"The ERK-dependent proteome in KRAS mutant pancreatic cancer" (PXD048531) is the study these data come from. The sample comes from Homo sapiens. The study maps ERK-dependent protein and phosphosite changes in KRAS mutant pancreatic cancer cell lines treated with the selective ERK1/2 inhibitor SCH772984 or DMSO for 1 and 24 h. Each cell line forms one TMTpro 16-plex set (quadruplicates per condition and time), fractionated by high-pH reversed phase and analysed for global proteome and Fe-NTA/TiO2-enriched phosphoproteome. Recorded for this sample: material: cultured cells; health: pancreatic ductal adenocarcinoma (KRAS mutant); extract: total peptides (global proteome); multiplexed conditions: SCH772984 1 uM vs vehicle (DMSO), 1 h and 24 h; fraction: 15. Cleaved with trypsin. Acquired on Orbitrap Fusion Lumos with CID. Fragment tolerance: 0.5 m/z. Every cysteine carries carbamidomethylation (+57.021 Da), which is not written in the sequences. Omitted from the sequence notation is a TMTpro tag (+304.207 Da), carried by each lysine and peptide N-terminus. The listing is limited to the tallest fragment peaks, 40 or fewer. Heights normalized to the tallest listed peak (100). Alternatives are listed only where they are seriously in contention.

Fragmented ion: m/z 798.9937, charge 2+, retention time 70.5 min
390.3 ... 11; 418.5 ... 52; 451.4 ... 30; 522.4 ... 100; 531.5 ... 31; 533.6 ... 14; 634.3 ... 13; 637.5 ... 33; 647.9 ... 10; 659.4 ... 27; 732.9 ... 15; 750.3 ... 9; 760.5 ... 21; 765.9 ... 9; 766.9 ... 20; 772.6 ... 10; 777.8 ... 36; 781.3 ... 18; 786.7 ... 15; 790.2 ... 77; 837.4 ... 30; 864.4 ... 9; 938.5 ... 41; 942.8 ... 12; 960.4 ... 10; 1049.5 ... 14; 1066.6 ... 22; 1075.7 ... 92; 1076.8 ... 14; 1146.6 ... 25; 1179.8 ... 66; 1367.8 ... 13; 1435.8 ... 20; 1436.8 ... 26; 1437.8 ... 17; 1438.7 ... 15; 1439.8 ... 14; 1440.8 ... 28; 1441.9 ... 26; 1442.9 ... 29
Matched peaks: 451.4 (y1); 522.4 (y2); 637.5 (y3); 750.3 (y4); 837.4 (y5); 938.5 (y6); 1066.6 (y7); 1179.8 (y8); 418.5 (b1); 531.5 (b2); 659.4 (b3); 760.5 (b4); 960.4 (b6); 1075.7 (b7); 1146.6 (b8); 390.3 (a1); 790.2 (prec-H2O(2+)); 1076.8 (b7 iso1)
Possible identities:
1) ILQTSIDAK (99%)
Mods: only the fixed ones | Theoretical neutral mass: 1595.9744 Da | Precursor mass error: -0.9 ppm | Explained intensity: 64% | Backbone bonds with an ion: 8 of 8 | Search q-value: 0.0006 | Protein: tRNA (32-2'-O)-methyltransferase regulator THADA (THADA, Q6YHU6) | Residues: 567-575 | Order not fixed by the main ion series: none